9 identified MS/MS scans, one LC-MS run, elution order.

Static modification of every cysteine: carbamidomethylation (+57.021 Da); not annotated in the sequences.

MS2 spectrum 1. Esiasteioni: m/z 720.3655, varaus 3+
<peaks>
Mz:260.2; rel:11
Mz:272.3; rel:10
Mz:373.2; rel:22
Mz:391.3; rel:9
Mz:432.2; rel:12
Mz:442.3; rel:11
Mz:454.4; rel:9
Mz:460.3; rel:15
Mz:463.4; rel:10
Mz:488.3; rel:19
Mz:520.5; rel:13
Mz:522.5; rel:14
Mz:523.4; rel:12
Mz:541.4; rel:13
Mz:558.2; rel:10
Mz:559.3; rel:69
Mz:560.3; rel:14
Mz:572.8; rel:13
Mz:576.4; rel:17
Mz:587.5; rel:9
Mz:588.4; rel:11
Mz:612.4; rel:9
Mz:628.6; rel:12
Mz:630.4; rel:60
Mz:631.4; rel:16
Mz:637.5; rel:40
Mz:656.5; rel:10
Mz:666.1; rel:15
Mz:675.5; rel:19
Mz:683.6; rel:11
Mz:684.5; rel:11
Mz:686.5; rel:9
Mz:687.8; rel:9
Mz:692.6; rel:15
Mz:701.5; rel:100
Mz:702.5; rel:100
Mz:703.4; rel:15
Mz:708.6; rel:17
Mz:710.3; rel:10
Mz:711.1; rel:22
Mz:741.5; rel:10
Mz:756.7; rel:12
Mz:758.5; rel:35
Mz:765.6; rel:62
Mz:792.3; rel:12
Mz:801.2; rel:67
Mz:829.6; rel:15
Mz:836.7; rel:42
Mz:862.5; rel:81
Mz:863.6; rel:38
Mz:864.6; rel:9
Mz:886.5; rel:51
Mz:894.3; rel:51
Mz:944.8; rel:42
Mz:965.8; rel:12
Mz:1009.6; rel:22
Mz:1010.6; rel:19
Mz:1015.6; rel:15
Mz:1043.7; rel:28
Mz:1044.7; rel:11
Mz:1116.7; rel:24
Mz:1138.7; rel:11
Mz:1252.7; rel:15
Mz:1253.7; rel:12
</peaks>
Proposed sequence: TKQKTEDLVTEGAQAADTPR [high, 99%]
Molecular formula: C89H151N27O35
Matched intensity: 60%
Residues the ladder does not order: T1-K2, Q3-T5, E6-V9, P19-R20
Assigned peaks: y2 +PR (272.3), y3 +T (373.2), y4 +D (488.3), y5 +A (559.3), y6 +A (630.4), y7 +Q (758.5), y8 +A (829.6), y9 +G (886.5), y10 +E (1015.6), y11 +T (1116.7), y18++ (965.8), b5 (587.5), b9 (1043.7), b9++ (522.5), b10++ +T (572.8), b11++ +E (637.5), b12++ +G (666.1), b13++ +A (701.5), b14++ +Q (765.6), b15++ +A (801.2), b16++ +A (836.7), b17++ +D (894.3), b18++ +T (944.8), y6-H2O (612.4), y7-NH3 (741.5), b11-H2O++ (628.6), b13-H2O++ (692.6), b14-H2O++ (756.7), y5 isotope (560.3), y6 isotope (631.4), b9 isotope (1044.7)

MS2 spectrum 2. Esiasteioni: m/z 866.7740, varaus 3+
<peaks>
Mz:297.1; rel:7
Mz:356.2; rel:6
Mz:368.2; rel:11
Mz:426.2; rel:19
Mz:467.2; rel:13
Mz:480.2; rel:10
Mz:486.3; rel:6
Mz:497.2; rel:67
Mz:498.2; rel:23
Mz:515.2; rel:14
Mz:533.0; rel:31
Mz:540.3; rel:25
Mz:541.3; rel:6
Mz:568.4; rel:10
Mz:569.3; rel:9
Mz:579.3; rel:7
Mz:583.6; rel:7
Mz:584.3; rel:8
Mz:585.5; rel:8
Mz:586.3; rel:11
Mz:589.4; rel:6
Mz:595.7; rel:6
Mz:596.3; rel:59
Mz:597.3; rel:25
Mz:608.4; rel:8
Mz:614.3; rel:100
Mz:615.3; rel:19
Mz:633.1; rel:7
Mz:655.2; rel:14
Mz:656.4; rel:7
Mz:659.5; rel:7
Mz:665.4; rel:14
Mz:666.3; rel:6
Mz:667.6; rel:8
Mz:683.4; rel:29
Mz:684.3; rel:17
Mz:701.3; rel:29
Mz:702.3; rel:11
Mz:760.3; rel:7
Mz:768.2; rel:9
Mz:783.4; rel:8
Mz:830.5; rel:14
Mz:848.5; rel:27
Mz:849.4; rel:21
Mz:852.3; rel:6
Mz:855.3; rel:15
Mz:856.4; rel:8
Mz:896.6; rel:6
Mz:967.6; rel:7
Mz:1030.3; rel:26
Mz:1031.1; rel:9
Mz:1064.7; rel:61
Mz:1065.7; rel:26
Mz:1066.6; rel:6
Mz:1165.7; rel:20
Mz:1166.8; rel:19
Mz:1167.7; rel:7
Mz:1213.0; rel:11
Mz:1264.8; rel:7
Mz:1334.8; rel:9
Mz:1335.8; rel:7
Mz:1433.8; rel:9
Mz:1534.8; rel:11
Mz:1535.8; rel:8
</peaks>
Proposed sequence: MNYNIRGENIEVTPALKDHVER [fairly high, 90%]
Molecular formula: C111H180N34O36S
Matched intensity: 38%
Residues the ladder does not order: M1-G7, E8-E11, K17-D18, H19-E21
Assigned peaks: y4 (540.3), y6 +KD (783.4), y7 +L (896.6), y8 +A (967.6), y9 +P (1064.7), y9++ (533.0), y10 +T (1165.7), y11 +V (1264.8), y11++ (633.1), y15+++ (584.3), b11 (1334.8), b12 +V (1433.8), b13 +T (1534.8), b13++ (768.2), b15++ +PA (852.3), b21++ (1213.0), y13-H2O+++ (497.2), y5 or y17+++ (655.2), b18++ or y18-NH3++ (1030.3), y4 isotope (541.3), y9 isotope (1065.7), b11 isotope (1335.8), b13 isotope (1535.8)

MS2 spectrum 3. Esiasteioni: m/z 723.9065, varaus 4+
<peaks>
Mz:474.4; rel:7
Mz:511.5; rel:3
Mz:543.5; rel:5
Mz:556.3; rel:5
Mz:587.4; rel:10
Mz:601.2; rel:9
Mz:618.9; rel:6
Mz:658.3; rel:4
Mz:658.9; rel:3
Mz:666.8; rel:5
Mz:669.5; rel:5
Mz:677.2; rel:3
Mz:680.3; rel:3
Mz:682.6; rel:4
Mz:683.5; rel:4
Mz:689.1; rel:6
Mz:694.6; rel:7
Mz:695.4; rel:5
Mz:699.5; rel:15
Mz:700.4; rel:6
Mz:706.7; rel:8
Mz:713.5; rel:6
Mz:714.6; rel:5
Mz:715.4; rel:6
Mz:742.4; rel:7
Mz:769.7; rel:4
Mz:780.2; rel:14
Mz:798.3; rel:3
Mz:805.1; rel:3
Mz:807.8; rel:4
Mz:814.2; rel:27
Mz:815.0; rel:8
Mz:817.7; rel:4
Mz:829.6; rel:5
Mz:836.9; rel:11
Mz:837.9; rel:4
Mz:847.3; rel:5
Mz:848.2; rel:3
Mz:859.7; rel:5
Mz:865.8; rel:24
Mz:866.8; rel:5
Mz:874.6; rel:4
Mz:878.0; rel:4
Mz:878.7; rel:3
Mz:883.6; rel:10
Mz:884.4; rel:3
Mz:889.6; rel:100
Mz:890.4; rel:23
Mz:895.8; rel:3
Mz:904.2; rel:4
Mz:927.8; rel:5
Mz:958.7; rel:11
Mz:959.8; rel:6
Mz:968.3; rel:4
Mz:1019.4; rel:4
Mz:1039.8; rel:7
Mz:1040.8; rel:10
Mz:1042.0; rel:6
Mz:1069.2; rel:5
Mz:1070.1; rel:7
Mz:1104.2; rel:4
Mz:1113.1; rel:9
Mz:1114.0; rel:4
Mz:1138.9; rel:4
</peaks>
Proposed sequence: VKASGLLSGPEVKPVTENKEELIEAVR [high, 99%]
Molecular formula: C127H218N34O42
Matched intensity: 52%
Residues the ladder does not order: V1-K2, G5-L6, S8-G9, P10-E11, P14-E17, N18-K19, E21-L22, E24-R27
Assigned peaks: y4 (474.4), y5 +I (587.4), y7 +EL (829.6), y8 +E (958.7), y10++ +NK (601.2), y14++ (814.2), y18++ (1040.8), y20++ +SG (1113.1), y21+++ +L (780.2), y23+++ +GL (836.9), y24+++ +S (865.8), y25+++ +A (889.6), b7 (669.5), b11 (1039.8), b12 +V (1138.9), y25-H2O+++ or y25-NH3+++ (883.6), y8 isotope (959.8)

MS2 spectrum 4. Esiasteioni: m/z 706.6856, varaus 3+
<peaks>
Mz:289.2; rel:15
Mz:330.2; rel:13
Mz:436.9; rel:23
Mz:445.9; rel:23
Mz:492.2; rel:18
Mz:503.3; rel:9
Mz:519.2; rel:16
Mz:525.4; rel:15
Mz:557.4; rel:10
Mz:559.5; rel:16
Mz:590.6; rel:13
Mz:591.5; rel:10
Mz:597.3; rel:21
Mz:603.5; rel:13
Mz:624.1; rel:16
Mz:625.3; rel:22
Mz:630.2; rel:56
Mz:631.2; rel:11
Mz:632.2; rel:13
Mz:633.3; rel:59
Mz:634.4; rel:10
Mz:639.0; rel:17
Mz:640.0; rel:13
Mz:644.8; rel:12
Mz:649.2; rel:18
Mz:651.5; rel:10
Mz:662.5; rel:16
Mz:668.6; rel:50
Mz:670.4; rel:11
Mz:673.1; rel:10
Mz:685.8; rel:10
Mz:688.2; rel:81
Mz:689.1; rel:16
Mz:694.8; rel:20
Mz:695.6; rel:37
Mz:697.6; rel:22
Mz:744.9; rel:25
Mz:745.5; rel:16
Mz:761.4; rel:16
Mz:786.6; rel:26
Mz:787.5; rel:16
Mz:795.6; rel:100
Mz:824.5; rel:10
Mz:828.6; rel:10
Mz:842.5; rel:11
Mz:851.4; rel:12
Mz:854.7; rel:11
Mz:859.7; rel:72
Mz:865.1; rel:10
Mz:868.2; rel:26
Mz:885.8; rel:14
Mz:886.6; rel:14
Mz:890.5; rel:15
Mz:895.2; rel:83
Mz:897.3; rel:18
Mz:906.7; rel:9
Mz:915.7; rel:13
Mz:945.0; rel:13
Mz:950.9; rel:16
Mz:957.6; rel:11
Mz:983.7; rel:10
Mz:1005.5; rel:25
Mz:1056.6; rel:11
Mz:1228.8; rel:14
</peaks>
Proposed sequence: DDVAKTVIASLDEKNTENR [fairly high, 90%]
Molecular formula: C87H148N26O35
Matched intensity: 54%
Residues the ladder does not order: D2-V3, S10-L11, T16-E17, N18-R19
Assigned peaks: y2 +NR (289.2), y4 +TE (519.2), y5 +N (633.3), y6 +K (761.4), y7 +E (890.5), y7++ (445.9), y8 +D (1005.5), y8++ (503.3), y10++ +SL (603.5), y11++ +A (639.0), y12++ +I (695.6), y13++ +V (744.9), y14++ +T (795.6), y15++ +K (859.7), y16++ +A (895.2), y16+++ (597.3), y18+++ +DV (668.6), b3 +DDV (330.2), b8 (842.5), b11++ +ASL (557.4), b12 +D (1228.8), b17++ (915.7), b8-H2O (824.5), y17+++ or b6 (630.2), y5 isotope (634.4)

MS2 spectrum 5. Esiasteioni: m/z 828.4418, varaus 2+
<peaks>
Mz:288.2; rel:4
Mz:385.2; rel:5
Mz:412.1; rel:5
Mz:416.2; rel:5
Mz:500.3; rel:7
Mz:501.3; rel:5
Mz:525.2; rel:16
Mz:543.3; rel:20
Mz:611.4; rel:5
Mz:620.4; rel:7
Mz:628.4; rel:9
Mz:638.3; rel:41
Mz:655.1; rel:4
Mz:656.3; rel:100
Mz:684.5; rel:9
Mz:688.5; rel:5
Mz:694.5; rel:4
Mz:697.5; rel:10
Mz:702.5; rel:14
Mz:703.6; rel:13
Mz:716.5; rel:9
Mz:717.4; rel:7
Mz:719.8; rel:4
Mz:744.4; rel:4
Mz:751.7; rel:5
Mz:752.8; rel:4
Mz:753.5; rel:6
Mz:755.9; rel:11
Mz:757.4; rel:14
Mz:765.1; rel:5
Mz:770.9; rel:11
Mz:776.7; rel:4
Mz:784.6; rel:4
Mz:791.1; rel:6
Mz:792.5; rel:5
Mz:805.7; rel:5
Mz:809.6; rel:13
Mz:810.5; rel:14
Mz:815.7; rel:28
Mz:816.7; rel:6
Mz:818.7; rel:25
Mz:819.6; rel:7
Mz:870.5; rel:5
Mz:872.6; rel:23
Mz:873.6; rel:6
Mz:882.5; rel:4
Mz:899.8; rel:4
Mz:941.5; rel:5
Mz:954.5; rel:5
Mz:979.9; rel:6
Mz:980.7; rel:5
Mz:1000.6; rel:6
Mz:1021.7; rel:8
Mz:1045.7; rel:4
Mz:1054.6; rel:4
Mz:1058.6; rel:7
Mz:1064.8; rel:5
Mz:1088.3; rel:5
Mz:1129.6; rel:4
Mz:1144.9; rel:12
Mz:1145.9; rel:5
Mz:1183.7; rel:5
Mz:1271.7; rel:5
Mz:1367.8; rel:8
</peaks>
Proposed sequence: SYFEEKGIGFIPLR [high, 99%]
Molecular formula: C79H118N18O21
Matched intensity: 42%
Residues the ladder does not order: S1-E4, G9-I11, L13-R14
Assigned peaks: y2 +LR (288.2), y3 +P (385.2), y6 +GFI (702.5), y7 +I (815.7), y8 +G (872.6), y9 +K (1000.6), y10 +E (1129.6), b5 (656.3), b8 +KGI (954.5), b11 +GFI (1271.7), y6-H2O (684.5), b5-H2O (638.3), a5 or y5-NH3 (628.4), y7 isotope (816.7), y8 isotope (873.6)

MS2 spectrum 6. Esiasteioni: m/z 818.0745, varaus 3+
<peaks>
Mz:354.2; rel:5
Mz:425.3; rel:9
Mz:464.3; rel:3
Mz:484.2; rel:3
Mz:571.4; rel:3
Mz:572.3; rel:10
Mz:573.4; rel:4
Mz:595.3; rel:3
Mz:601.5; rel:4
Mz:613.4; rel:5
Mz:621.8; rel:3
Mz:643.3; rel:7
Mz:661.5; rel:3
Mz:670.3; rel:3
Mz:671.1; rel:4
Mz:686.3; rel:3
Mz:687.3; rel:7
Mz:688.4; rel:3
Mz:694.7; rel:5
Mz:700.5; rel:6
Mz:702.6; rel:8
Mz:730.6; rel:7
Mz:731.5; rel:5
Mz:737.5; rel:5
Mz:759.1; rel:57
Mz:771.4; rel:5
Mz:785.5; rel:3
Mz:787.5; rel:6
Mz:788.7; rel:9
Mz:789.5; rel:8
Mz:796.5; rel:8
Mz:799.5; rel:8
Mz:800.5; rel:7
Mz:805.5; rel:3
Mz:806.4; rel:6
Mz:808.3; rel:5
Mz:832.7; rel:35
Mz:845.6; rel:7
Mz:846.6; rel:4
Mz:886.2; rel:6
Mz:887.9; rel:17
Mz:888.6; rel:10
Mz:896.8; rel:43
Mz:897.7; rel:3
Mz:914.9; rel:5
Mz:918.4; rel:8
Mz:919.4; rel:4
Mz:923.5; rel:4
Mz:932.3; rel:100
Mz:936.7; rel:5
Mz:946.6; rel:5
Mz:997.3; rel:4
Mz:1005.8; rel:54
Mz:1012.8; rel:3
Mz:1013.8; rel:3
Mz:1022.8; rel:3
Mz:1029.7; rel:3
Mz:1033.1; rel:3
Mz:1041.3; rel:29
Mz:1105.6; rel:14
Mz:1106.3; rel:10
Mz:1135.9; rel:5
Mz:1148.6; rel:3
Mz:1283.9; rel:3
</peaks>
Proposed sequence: ELEAFAQFGSDLDQATQAKLNR [high, 99%]
Molecular formula: C106H166N30O37
Matched intensity: 63%
Residues the ladder does not order: E1-L2, S10-D13, Q14-R22
Assigned peaks: y9 (1029.7), y13++ (730.6), y14++ +G (759.1), y15++ +F (832.7), y16++ +Q (896.8), y17++ +A (932.3), y18++ +F (1005.8), y19++ +A (1041.3), y20++ +E (1105.6), b6 (661.5), b3-H2O (354.2), b4-H2O (425.3), b5-H2O (572.3), b6-H2O (643.3), b7-H2O (771.4), y16-NH3++ or y16-H2O++ (887.9), b5-H2O isotope (573.4)

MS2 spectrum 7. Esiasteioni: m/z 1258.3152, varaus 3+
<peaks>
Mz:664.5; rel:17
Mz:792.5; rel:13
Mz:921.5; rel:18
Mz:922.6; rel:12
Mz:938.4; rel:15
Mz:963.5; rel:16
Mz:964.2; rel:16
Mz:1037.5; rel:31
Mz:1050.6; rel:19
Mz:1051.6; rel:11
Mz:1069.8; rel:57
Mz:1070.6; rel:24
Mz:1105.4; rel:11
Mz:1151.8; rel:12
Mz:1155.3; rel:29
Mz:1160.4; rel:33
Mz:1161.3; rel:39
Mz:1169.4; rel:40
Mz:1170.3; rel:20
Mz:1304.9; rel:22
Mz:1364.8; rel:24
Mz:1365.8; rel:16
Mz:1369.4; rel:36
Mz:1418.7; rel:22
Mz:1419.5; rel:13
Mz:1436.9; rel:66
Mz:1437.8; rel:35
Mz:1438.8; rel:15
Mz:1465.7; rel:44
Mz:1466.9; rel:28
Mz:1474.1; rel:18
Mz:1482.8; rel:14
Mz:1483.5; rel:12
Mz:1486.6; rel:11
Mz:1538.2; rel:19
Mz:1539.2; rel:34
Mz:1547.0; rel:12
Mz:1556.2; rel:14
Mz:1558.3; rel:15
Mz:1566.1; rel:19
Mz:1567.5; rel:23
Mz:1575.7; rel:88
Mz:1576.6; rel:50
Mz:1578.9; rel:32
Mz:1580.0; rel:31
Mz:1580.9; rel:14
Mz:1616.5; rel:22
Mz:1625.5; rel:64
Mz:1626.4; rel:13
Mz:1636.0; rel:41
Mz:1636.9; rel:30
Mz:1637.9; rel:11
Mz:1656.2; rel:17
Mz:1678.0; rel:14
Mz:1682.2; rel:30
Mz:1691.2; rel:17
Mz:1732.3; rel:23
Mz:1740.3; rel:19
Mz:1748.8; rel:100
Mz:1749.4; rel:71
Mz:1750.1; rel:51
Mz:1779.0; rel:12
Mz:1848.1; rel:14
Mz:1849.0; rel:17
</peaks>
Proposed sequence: GGPVTLVGQEVKVGDQAPDFTVLTNSLEEKSLADMK [high, 99%]
Molecular formula: C164H270N42O57S
Matched intensity: 53%
Residues the ladder does not order: G1-V4, T5-V7, G8-E10, V11-K12, V13-D15, P18-D19, N25-L27, S31-A33, M35-K36
Assigned peaks: y6 (664.5), y7 +K (792.5), y8 +E (921.5), y9 +E (1050.6), y12 +NSL (1364.8), y13 +T (1465.7), y14 +L (1578.9), y15 +V (1678.0), y16 +T (1779.0), y17++ +F (963.5), y19++ +PD (1069.8), y20++ +A (1105.4), y21++ +Q (1169.4), y24++ +VGD (1304.9), y29++ (1575.7), y32++ +TLV (1732.3), b10 (938.4), b15 (1436.9), b17 +QA (1636.0), b19 +PD (1848.1), b33++ (1691.2), b34++ +D (1748.8), b11 or b30+++ (1037.5), y8 isotope (922.6), y9 isotope (1051.6), y12 isotope (1365.8), b15 isotope (1437.8), y13 isotope (1466.9), y14 isotope (1580.0), b17 isotope (1636.9), b19 isotope (1849.0)

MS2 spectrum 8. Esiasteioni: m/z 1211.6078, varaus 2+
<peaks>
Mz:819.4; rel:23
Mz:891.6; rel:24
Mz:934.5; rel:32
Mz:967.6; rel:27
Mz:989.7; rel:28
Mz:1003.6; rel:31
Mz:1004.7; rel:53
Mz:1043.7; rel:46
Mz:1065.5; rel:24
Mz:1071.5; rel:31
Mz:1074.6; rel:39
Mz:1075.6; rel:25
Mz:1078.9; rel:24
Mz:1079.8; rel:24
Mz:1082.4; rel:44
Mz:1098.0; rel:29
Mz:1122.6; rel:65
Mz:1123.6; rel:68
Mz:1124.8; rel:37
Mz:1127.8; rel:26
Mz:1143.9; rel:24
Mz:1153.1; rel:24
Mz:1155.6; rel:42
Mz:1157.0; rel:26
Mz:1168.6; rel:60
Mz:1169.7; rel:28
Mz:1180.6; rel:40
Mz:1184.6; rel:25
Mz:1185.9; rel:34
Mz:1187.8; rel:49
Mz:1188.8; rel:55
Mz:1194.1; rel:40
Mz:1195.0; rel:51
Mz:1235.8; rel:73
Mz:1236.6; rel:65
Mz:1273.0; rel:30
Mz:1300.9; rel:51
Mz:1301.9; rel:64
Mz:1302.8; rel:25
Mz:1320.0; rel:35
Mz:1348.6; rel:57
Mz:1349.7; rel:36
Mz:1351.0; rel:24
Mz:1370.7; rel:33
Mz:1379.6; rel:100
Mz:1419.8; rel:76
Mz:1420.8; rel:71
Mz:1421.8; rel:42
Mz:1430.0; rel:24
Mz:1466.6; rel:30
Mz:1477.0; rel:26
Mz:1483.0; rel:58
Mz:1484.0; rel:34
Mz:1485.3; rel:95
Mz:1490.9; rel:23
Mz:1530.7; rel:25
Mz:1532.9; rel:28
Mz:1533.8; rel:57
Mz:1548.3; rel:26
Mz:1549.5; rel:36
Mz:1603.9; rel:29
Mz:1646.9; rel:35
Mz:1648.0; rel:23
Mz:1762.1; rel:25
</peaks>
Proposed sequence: YKELQDIIAILGMDELGEEDK [fairly high, 90%]
Molecular formula: C106H172N24O38S
Matched intensity: 30%
Residues the ladder does not order: Y1-I7, E15-K21
Assigned peaks: y7 (819.4), y8 +D (934.5), y9 +M (1065.5), y10 +G (1122.6), y11 +L (1235.8), y12 +I (1348.6), y13 +A (1419.8), y14 +I (1532.9), b8 (1003.6), b9 +A (1074.6), b10 +I (1187.8), b11 +L (1300.9), b14 +GMD (1603.9), b9 isotope (1075.6), y11 isotope (1236.6), y12 isotope (1349.7), y13 isotope (1420.8)

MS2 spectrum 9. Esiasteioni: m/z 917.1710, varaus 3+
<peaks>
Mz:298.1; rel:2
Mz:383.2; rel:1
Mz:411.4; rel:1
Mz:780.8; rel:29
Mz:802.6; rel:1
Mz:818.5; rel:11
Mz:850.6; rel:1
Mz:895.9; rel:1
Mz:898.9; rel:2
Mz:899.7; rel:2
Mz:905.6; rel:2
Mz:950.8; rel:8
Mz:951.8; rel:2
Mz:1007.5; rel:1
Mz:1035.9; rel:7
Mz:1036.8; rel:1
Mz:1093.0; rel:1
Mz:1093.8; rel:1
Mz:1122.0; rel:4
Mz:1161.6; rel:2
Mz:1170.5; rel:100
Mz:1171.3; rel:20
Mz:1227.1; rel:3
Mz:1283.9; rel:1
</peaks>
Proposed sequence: IALLPGDGIGPEVLESATDVLKSVAER [fairly high, 90%]
Molecular formula: C121H205N31O41
Matched intensity: 79%
Residues the ladder does not order: I1-L3, G6-D7, G8-I9, G10-R27
Assigned peaks: y18++ (950.8), y20++ +GI (1035.9), y22++ +GD (1122.0), y23++ +P (1170.5), y23+++ (780.8), y24++ +L (1227.1), y24+++ (818.5), b4 (411.4)

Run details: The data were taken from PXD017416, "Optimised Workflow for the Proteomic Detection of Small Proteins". Organism(s): Bacillus subtilis subsp. subtilis str. 168. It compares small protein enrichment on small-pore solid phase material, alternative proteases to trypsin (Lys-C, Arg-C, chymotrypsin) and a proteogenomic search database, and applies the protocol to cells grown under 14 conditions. The sample: strain: 168 trp+; material: cells (intracellular proteins); extract: Arg-C digest; method: LTQ Orbitrap Elite, CID. Protease: trypsin. Dissociation method: CID. The fragment scans are low resolution (about ±0.5 m/z).